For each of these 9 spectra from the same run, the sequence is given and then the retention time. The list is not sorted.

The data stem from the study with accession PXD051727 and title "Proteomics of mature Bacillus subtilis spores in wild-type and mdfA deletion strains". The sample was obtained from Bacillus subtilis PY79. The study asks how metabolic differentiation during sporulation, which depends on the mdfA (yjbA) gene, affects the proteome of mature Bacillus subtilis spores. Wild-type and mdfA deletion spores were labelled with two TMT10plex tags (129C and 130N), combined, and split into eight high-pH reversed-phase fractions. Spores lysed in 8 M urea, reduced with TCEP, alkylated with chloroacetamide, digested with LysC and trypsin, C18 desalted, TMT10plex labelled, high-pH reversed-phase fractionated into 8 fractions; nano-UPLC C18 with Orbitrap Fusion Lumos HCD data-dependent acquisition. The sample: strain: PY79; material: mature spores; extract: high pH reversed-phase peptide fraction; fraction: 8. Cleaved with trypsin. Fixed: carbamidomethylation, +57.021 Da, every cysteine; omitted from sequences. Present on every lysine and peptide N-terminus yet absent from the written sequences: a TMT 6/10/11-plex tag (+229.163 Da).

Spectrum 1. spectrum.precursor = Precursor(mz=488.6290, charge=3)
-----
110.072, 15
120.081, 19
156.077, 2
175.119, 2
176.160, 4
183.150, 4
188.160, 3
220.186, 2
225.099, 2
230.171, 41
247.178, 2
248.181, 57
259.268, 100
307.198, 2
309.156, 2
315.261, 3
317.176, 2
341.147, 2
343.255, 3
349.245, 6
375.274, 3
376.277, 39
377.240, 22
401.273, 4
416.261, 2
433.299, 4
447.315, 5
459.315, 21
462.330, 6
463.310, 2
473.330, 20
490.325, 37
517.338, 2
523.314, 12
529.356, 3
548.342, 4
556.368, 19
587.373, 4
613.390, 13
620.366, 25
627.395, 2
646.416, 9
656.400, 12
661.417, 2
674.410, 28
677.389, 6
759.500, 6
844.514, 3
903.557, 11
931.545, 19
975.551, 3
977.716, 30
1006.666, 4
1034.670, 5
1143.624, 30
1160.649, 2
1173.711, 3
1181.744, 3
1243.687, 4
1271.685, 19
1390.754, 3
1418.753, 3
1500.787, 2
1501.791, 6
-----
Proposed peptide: FLPSIGPM(+15.99)K
Confidence in the match: 99%
Fragment assignments:
imm F	120.081
intact tag	230.171
a(1)	349.245
y(1)	376.277
b(1)	377.240
y(2)-CH4SO	459.315
a(2)	462.330
b(2)	490.325
y(2)	523.314
y(3)-CH4SO	556.368
b(3)	587.373
y(4)-CH4SO	613.390
y(3)	620.366
a(4)	646.416
b(4)-H2O	656.400
b(4)	674.410
y(4)	677.389
b(6)	844.514
RT: 69.2 min

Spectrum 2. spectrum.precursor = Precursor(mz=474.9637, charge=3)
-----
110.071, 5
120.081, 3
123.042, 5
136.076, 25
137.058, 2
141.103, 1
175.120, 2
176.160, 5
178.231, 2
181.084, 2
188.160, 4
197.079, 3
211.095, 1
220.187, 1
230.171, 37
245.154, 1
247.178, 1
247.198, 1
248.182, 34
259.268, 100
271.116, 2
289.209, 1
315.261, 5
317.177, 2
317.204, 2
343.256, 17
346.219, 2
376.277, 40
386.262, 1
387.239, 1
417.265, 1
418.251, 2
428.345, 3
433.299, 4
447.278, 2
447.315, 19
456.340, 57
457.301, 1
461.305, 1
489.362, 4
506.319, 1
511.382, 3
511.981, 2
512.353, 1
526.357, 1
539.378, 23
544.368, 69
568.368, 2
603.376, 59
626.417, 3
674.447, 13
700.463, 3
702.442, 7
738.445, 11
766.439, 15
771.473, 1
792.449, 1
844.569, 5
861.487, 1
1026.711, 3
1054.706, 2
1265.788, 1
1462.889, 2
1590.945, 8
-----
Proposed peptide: LLM(+15.99)YLPAK
Confidence in the match: 99%
Fragment assignments:
imm Y	136.076
intact tag	230.171
a(1)	315.261
b(1)	343.256
y(1)	376.277
a(2)	428.345
y(2)	447.315
b(2)	456.340
y(3)-H2O	526.357
b(3)-CH4SO	539.378
y(3)	544.368
b(3)	603.376
b(4)-CH4SO	702.442
a(4)	738.445
b(4)	766.439
RT: 76.8 min

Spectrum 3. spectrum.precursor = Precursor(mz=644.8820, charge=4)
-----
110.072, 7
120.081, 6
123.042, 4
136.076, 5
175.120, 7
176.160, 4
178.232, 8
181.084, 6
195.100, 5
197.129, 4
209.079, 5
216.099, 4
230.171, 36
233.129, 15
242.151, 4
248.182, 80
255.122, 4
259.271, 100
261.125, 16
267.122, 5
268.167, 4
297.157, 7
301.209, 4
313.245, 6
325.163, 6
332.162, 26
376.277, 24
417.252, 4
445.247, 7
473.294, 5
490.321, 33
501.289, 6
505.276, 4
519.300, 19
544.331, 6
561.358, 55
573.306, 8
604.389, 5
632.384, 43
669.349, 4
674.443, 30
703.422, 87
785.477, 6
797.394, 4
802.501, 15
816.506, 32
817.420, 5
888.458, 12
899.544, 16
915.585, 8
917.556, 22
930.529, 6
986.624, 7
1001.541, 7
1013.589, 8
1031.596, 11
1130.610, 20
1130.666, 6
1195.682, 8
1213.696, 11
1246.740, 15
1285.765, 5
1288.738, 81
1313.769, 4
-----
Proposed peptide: TSTIALTNVTVPYALQIANK
Confidence in the match: 99%
Fragment assignments:
imm Y	136.076
internal-VP	197.129
internal-TN	216.099
intact tag	230.171
internal-PY-CO	233.129
internal-LQ	242.151
internal-PY	261.125
internal-PYA	332.162
y(1)	376.277
internal-PYAL	445.247
y(2)-NH3	473.294
y(2)	490.321
b(3)-H2O	501.289
b(3)	519.300
y(3)-NH3	544.331
y(3)	561.358
internal-PYALQ	573.306
a(4)	604.389
b(4)	632.384
y(4)	674.443
b(5)	703.422
y(5)-NH3	785.477
y(5)	802.501
b(6)	816.506
b(7)-H2O	899.544
y(6)	915.585
b(7)	917.556
y(7)	986.624
b(8)-H2O	1013.589
b(8)	1031.596
b(9)	1130.666
b(10)-H2O	1213.696
y(9)	1246.740
b(11)-NH3	1313.769
RT: 93.2 min

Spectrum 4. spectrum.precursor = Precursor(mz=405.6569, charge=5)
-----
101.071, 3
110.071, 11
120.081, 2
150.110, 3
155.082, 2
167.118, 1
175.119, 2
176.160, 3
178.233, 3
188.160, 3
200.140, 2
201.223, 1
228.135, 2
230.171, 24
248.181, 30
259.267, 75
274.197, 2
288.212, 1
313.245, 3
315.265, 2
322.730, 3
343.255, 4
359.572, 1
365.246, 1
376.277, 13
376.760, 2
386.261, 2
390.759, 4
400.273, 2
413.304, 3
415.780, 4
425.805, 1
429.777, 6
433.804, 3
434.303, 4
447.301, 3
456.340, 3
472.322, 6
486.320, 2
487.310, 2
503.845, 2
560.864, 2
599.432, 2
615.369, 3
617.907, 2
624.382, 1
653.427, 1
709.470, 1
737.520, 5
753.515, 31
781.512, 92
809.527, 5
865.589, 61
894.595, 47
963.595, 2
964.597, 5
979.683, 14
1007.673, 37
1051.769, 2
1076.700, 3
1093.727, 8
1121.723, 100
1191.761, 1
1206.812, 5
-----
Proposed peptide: KGHIINIASQAGK
Confidence in the match: 99%
Fragment assignments:
imm Q	101.071
imm H	110.071
internal-IN-CO	200.140
internal-IN	228.135
intact tag	230.171
b(2)++	322.730
y(1)	376.277
y(3)-NH3	487.310
y(4)-NH3	615.369
b(7)++	617.907
b(8)++	653.427
a(3)	753.515
b(3)	781.512
b(4)	894.595
a(5)	979.683
b(5)	1007.673
a(6)	1093.727
b(6)	1121.723
RT: 43.0 min

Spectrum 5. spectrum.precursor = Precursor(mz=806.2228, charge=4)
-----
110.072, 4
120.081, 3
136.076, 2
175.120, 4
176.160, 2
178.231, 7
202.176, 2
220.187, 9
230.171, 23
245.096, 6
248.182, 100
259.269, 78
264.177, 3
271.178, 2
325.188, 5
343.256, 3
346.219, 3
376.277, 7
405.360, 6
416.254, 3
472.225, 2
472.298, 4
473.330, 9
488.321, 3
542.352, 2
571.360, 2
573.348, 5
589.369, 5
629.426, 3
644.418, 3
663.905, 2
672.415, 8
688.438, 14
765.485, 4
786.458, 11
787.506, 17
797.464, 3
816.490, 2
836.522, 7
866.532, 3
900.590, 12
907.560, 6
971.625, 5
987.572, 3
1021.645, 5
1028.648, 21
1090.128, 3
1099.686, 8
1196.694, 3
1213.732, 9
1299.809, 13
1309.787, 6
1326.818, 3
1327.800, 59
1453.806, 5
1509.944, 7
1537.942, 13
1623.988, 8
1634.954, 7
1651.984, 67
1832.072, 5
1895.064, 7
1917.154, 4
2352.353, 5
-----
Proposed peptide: LETVNPSKPLNPM(+15.99)INAGALVVTSLIR
Confidence in the match: 99%
Fragment assignments:
y(1)	175.120
intact tag	230.171
internal-PM(+15.99)	245.096
y(2)-NH3	271.178
internal-PLN	325.188
b(1)	343.256
internal-LNPM(+15.99)	472.225
b(2)	472.298
y(4)	488.321
internal-PSK	542.352
y(5)-H2O	571.360
b(3)	573.348
y(5)	589.369
a(4)	644.418
y(13)++	663.905
b(4)	672.415
y(6)	688.438
b(5)	786.458
y(7)	787.506
internal-PSKPLN	866.532
y(8)	900.590
y(9)	971.625
y(10)	1028.648
y(11)	1099.686
y(12)-NH3	1196.694
y(12)	1213.732
a(8)	1299.809
b(8)-H2O	1309.787
y(13)	1326.818
b(8)	1327.800
a(10)	1509.944
b(10)	1537.942
a(11)	1623.988
b(11)-NH3	1634.954
b(11)	1651.984
b(13)-CH4SO	1832.072
RT: 98.0 min

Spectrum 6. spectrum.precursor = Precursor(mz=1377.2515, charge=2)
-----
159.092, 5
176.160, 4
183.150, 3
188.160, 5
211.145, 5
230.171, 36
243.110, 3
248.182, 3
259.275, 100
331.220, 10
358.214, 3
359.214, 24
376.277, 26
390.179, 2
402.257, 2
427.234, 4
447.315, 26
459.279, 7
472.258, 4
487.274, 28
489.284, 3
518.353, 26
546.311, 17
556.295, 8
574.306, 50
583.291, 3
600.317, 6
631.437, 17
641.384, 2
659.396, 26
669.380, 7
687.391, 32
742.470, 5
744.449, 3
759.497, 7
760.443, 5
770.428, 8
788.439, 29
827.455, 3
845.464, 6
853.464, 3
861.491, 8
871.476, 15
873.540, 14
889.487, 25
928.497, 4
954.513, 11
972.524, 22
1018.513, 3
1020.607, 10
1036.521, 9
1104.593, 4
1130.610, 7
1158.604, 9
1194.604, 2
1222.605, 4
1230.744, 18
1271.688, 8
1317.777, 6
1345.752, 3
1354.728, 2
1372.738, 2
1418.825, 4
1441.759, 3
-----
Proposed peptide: EQSITTM(+15.99)WLTSPLFNQLAAK
Confidence in the match: 99%
Fragment assignments:
imm W	159.092
internal-PL-CO	183.150
internal-PL	211.145
intact tag	230.171
internal-NQ	243.110
a(1)	331.220
internal-PLF	358.214
b(1)	359.214
y(1)	376.277
internal-FNQ	390.179
internal-NQLA	427.234
y(2)	447.315
a(2)	459.279
internal-PLFN	472.258
b(2)	487.274
y(3)	518.353
a(3)	546.311
b(3)-H2O	556.295
b(3)	574.306
internal-PLFNQ	600.317
y(4)	631.437
y(10)++	659.396
b(4)-H2O	669.380
b(4)	687.391
y(5)-NH3	742.470
y(5)	759.497
a(5)	760.443
b(5)-H2O	770.428
b(5)	788.439
a(6)	861.491
b(6)-H2O	871.476
y(6)	873.540
b(6)	889.487
b(7)-CH4SO	972.524
b(7)-H2O	1018.513
y(7)	1020.607
b(7)	1036.521
b(8)-CH4SO	1158.604
a(8)	1194.604
b(8)	1222.605
y(9)	1230.744
b(9)-CH4SO	1271.688
y(10)	1317.777
b(10)-CH4SO	1372.738
y(11)	1418.825
RT: 106.4 min

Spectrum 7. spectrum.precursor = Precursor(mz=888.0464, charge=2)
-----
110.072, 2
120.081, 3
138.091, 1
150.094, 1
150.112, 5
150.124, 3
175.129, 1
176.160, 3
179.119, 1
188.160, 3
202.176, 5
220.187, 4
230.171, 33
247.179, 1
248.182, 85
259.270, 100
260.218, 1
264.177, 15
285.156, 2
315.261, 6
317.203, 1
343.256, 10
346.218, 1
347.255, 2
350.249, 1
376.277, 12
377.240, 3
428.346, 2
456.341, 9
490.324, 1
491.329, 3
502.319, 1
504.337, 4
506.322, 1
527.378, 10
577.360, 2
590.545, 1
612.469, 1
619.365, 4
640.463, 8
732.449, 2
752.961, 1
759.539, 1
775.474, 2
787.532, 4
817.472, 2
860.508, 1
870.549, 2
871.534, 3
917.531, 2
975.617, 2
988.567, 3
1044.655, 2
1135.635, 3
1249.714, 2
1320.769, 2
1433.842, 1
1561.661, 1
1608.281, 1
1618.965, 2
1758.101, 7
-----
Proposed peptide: LLALFAGQLNEK
Confidence in the match: 99%
Fragment assignments:
imm F	120.081
intact tag	230.171
a(1)	315.261
b(1)	343.256
y(1)	376.277
a(2)	428.346
b(2)	456.341
b(3)	527.378
a(4)	612.469
y(3)	619.365
b(4)	640.463
y(4)	732.449
a(5)	759.539
b(5)	787.532
y(5)	860.508
y(6)	917.531
y(7)	988.567
y(8)	1135.635
RT: 102.9 min

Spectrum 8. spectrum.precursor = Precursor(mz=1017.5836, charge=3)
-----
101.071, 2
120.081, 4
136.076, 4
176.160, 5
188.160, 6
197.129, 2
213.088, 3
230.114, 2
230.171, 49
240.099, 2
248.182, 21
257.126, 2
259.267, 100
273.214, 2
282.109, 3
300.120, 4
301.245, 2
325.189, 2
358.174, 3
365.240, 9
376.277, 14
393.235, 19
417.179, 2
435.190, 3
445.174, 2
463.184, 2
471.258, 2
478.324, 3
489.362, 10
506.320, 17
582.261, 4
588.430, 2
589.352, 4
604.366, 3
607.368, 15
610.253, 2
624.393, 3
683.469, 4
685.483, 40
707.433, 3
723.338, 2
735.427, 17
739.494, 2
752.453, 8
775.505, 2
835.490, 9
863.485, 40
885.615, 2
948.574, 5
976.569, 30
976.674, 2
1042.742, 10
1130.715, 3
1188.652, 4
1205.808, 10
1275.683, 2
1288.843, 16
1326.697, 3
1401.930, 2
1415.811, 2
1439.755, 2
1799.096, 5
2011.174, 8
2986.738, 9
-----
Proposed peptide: YLTQQLPDSYFIM(+15.99)YKPVLK
Confidence in the match: 99%
Fragment assignments:
imm Q	101.071
imm F	120.081
imm Y	136.076
internal-PV	197.129
internal-PD	213.088
internal-TQ	230.114
intact tag	230.171
internal-QQ	257.126
internal-PDS-H2O	282.109
internal-PDS	300.120
internal-TQQ	358.174
a(1)	365.240
y(1)	376.277
b(1)	393.235
internal-PDSY	463.184
internal-LTQQ	471.258
a(2)	478.324
y(2)	489.362
b(2)	506.320
y(3)	588.430
b(3)-H2O	589.352
b(3)	607.368
internal-PDSYF	610.253
y(4)	685.483
a(4)	707.433
internal-PDSYFI	723.338
b(4)	735.427
a(5)	835.490
b(5)	863.485
a(6)	948.574
b(6)	976.569
y(5)	1042.742
b(8)	1188.652
y(6)	1205.808
b(9)	1275.683
y(7)-CH4SO	1288.843
y(8)-CH4SO	1401.930
y(11)-CH4SO	1799.096
y(13)-CH4SO	2011.174
RT: 92.8 min

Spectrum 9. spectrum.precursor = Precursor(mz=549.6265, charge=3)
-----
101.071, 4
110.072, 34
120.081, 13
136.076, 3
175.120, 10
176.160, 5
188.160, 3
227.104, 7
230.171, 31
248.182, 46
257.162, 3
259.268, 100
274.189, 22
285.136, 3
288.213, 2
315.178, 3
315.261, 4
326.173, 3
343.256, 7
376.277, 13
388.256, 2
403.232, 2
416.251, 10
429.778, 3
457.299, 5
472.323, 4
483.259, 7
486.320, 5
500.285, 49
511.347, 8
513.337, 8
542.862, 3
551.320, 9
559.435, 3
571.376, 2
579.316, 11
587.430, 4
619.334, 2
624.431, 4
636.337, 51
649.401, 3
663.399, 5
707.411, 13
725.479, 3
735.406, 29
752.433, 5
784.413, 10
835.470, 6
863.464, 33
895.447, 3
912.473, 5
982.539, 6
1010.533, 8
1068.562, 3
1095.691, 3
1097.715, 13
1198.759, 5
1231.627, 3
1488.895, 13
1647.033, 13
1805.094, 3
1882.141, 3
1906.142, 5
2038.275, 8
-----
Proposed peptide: WYGVQFHPEVR
Confidence in the match: 99%
Fragment assignments:
imm Q	101.071
imm H	110.072
imm F	120.081
imm Y	136.076
y(1)	175.120
internal-PE	227.104
intact tag	230.171
y(2)-NH3	257.162
y(2)	274.189
internal-FH	285.136
internal-PEV	326.173
a(1)	388.256
y(3)	403.232
b(1)	416.251
y(4)-NH3	483.259
y(4)	500.285
a(2)	551.320
b(2)	579.316
y(5)-H2O	619.334
b(3)	636.337
a(4)	707.411
b(4)	735.406
y(6)	784.413
a(5)	835.470
b(5)	863.464
y(7)-NH3	895.447
y(7)	912.473
a(6)	982.539
b(6)	1010.533
y(9)	1068.562
y(10)	1231.627
RT: 59.3 min